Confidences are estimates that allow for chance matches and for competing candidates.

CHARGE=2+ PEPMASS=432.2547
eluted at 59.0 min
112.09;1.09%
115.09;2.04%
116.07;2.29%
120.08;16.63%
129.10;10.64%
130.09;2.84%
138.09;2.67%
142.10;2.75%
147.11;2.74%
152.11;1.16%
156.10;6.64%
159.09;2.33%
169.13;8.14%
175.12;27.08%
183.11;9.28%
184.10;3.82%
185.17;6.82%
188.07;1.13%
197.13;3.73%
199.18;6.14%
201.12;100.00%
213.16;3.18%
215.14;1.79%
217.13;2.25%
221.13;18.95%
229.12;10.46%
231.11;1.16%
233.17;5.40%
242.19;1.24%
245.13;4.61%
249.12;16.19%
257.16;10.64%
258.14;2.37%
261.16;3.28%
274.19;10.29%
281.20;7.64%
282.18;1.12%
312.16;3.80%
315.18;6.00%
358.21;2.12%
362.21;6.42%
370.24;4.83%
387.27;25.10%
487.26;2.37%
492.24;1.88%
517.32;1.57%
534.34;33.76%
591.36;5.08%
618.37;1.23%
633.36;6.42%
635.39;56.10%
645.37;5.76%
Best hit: DLTFLVR
Confidence: 0.99
Modified residues: none | Chemical formula: C40H66N10O11 | Calculated mass: 862.4913 Da | Error: +4.2 ppm | Stretches of unproven order: D1-L2
Peaks accounted for:
y1 175.12
y2 274.19
y3 387.27
y4 534.34
y5 635.39
b2 229.12
y2-17 257.16
y3-17 370.24
y4-17 517.32
b3-18 312.16
a2 201.12
int(LV-28) 185.17
int(LT-18) 197.13
int(LV) 213.16
int(LT) 215.14
int(TF-28) 221.13
int(TF-18) 231.11
int(FL-28) 233.17
int(TF) 249.12
int(FL) 261.16
int(LTF) 362.21
Imm-R-17 112.09
Imm-F 120.08

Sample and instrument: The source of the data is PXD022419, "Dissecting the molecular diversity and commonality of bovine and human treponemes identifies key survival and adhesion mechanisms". The sample: material: cell pellet. The peptides come from proteins digested with trypsin. The instrument used was Q Exactive.